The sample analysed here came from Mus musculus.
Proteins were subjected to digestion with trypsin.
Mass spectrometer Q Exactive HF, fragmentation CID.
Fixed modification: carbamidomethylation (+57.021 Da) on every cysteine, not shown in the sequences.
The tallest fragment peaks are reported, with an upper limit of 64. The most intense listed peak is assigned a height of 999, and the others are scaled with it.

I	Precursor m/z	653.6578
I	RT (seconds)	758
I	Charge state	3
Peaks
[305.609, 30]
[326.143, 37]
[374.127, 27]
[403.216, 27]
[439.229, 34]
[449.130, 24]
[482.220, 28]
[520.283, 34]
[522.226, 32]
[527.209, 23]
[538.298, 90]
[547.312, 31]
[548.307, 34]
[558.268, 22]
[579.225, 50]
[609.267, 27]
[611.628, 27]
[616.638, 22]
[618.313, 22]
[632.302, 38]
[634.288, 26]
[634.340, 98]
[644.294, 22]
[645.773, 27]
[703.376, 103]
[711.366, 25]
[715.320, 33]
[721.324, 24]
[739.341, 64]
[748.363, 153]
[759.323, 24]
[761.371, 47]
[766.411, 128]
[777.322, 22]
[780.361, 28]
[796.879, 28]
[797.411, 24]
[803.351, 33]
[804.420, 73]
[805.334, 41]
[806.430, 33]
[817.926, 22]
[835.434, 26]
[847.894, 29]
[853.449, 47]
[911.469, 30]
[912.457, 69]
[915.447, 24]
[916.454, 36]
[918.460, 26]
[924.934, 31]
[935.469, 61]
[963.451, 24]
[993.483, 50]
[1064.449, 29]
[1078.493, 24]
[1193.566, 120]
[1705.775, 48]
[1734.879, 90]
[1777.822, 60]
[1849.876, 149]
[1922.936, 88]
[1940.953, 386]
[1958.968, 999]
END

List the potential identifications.
HSTIVLDSNDKDSPTTTK
Probability correct: 99%

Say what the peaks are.
547.312 (y5), 634.340 (y6), 1193.566 (y11), 1734.879 (y16), 911.469 (y17 2+), 326.143 (b3), 439.229 (b4), 538.298 (b5), 766.411 (b7), 853.449 (b8), 520.283 (b5-H2O), 835.434 (b8-H2O), 796.879 (b15-H2O 2+), 847.894 (b16-NH3 2+), 1958.968 (precursor)

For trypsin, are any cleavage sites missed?
Missed sites: 1, after K11.

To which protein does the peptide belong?
Rho GTPase-activating protein 12 (Arhgap12, Q8C0D4), residues 419 to 436.